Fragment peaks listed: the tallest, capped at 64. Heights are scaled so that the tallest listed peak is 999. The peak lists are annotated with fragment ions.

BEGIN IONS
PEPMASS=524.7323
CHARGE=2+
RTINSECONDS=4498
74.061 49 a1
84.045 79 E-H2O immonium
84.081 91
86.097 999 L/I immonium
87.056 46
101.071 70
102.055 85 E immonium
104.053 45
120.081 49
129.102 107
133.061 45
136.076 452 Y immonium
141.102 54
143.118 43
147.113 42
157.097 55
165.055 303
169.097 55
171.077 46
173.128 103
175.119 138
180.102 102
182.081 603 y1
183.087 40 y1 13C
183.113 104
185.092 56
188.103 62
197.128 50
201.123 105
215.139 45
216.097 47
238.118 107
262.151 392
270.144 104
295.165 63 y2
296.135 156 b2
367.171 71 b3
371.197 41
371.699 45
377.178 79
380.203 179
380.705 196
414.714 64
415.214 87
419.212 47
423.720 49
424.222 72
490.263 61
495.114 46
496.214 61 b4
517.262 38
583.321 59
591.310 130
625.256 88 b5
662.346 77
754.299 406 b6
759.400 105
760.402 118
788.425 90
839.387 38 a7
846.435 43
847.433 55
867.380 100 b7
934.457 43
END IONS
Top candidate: TH[Carbamidomethyl]AEEELY
Match probability: 0.55
Other contenders: [Carbamidomethyl]-THAEEELY (0.15)
The fragments leave the site open.

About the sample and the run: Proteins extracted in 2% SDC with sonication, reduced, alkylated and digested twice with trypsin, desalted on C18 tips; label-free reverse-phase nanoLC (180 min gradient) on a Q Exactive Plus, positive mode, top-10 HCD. Sample conditions: organism: Synechococcus; treatment: cyanophage infection. Digestion enzyme: trypsin. Tandem mass spectra were obtained by HCD.